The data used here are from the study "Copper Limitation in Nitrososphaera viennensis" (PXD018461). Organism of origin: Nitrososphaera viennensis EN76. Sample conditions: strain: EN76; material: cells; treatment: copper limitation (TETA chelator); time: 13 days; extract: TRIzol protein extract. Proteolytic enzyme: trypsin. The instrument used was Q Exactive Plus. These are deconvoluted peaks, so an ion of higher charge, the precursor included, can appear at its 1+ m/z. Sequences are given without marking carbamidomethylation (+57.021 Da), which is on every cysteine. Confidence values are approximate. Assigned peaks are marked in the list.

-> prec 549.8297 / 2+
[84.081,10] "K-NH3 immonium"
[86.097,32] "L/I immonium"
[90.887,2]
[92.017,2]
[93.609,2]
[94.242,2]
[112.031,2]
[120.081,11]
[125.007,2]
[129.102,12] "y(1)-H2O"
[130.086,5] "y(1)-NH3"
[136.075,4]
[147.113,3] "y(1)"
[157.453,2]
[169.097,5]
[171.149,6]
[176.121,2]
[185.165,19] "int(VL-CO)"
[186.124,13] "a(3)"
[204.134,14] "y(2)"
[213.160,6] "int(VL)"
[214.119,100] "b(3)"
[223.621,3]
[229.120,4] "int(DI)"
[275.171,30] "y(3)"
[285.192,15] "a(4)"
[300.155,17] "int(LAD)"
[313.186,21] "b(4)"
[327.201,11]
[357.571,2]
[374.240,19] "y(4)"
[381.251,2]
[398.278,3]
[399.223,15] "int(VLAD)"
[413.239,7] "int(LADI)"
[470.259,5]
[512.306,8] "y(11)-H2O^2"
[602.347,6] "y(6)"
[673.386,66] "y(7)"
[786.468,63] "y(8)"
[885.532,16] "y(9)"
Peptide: GGVVLADIVAGK, 0.99
Molecular formula: C49H87N13O15
Matched intensity: 88%
Bonds covered: 8 of 11
Protein match: Putative phosphoribosyl transferase (NVIE_010900, A0A060HFB3)
Residues: 77-88
Residues whose order the peaks leave open: G1-V3, D7-I8